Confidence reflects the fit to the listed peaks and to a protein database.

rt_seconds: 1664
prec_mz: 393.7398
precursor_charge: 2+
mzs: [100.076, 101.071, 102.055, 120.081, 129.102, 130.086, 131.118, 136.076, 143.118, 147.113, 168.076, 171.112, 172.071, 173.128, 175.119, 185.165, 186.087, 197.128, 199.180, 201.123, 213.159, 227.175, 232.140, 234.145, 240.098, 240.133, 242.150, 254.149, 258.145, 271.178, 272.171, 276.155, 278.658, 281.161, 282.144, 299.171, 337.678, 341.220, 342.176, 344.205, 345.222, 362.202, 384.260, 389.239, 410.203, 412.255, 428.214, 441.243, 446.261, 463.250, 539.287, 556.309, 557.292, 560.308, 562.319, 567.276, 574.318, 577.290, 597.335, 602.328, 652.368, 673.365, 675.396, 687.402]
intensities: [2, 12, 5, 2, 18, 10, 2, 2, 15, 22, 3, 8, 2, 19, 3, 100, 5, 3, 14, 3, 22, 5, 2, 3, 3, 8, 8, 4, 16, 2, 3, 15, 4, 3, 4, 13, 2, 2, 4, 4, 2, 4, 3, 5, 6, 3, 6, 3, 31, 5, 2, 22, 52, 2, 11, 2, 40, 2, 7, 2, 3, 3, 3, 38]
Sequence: VLQGIEK
Certainty: favoured, 80%
Runners-up: VIQGIEK [outside chance, 20%]
I/L variants: identical fragment masses.
Neutral mass: 785.465 Da
Peak assignments for the leading candidate: a(2) = 185.165, y(5)-NH3 = 557.292, y(5) = 574.318, y(6) = 687.402, y(4) = 446.261, y(1) = 147.113, b(2) = 213.159, y(5)-H2O = 556.309, y(1)-H2O = 129.102, y(2)-H2O = 258.145, y(2) = 276.155, internal GI-CO = 143.118, internal LQG = 299.171, immonium Q = 101.071, y(1)-NH3 = 130.086, internal LQ = 242.150, internal GI = 171.112, internal QGIE = 428.214, y(3) = 389.239, immonium E = 102.055, internal QG = 186.087, y(5)-H2O++ = 278.658, y(6)++ = 344.205, internal LQGI = 412.255, b(3) = 341.220

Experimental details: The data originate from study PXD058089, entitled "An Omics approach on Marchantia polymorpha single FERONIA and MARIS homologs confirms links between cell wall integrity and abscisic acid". The sample derives from Marchantia polymorpha. Sample details: run type: fraction series; material: thallus with rhizoids; pooled conditions: Tak-1, Tak-2, Mpfer-1, Mpmri-1; extract: strong cation exchange fractionation; fraction: SCX fraction 6. Digestion enzyme: trypsin. Fragmentation was carried out by HCD, with Q Exactive Plus as the instrument.